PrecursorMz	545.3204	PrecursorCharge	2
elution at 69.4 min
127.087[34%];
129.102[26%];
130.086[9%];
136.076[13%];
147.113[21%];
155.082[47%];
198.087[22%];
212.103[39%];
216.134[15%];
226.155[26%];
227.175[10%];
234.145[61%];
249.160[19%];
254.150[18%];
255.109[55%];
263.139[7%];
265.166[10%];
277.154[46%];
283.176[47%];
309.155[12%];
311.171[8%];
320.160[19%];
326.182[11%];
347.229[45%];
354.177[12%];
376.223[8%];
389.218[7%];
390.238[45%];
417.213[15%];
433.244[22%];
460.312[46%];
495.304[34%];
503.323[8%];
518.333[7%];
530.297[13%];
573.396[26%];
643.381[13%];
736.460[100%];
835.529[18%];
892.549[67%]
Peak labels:
147.11	y1
234.15	y2
347.23	y3
460.31	y4
573.40	y5
736.46	y6
835.53	y7
892.55	y8
495.30	y9++
198.09	b2
255.11	b3
354.18	b4
129.10	y1-H2O
130.09	y1-NH3
216.13	y2-H2O
326.18	a4
127.09	internal PG-CO
155.08	internal PG
227.18	internal IL
249.16	internal YI-CO
254.15	internal PGV
263.14	internal VY
277.15	internal YI
320.16	internal GVY
376.22	internal VYI
390.24	internal YIL
417.21	internal PGVY
433.24	internal GVYI
503.32	internal YILL
530.30	internal PGVYI
643.38	internal PGVYIL
136.08	immonium Y
Likeliest peptide: (+43.01)-GPGVYILLSK
Estimated confidence: very strong, 99%
Mods: carbamylation on the N-terminus; Elemental formula: C51H84N12O14; Precursor mass error: +3.0 ppm; Explained intensity: 85%; Cleavages seen: 9 of 9; Source protein: Granzyme A (GZMA, P12544); Species: Homo sapiens; Observed mass: 1088.626 Da; Residues the ladder does not order: none

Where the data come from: In terms of species, the sample is from Homo sapiens. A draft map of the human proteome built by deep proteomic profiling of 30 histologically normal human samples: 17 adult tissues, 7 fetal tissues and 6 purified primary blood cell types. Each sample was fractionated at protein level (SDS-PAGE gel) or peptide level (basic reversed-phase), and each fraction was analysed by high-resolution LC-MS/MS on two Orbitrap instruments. Sample details: clinical group: histologically normal; time: adult; material: natural killer cells; extract: basic reversed-phase peptide fractionation; method: basic reversed-phase fractionation, LTQ Orbitrap Elite; fraction: 25. Proteolytic enzyme: trypsin. Fragmentation | HCD.